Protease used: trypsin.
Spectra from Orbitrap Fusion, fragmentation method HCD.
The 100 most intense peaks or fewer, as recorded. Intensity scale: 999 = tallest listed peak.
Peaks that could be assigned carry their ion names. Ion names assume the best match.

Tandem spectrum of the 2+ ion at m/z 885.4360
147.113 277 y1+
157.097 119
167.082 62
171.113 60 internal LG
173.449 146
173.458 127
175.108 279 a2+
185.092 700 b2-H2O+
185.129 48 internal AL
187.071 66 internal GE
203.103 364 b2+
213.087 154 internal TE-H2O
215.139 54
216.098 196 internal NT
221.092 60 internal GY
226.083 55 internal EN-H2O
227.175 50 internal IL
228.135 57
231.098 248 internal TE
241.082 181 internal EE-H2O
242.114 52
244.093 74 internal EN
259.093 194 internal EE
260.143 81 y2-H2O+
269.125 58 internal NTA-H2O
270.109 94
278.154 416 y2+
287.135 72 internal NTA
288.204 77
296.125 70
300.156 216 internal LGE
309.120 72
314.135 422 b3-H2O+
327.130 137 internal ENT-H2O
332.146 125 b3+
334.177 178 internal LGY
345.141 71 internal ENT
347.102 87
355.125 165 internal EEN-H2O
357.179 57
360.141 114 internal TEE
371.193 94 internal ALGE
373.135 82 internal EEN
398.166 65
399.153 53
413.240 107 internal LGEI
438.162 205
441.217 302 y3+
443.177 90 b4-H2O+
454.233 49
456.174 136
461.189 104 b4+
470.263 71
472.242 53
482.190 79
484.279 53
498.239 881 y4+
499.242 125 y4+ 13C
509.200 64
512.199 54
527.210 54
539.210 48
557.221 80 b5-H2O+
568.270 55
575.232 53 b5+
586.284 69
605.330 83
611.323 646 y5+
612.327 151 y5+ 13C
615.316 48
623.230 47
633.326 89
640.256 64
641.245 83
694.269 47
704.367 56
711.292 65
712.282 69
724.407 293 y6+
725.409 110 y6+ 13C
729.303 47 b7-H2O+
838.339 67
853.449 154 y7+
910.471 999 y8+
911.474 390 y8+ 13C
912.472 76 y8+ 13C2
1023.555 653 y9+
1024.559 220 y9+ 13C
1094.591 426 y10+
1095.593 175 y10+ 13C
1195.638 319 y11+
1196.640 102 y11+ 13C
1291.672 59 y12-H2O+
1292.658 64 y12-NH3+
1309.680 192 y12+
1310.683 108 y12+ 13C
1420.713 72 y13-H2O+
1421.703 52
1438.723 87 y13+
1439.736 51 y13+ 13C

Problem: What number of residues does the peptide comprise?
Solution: It contains 16 residues.

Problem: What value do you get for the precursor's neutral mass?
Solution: 1768.857 Da, i.e. (m/z − 1.00728) × 2.

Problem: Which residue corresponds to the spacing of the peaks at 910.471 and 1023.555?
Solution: The gap amounts to 113.084; the matching residue is leucine or isoleucine (L/I) at residue mass 113.084.

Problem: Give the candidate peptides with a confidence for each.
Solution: {"TTEENTALGEILGYMK": "99%"}

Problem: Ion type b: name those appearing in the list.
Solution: b2, b3, b4 and b5.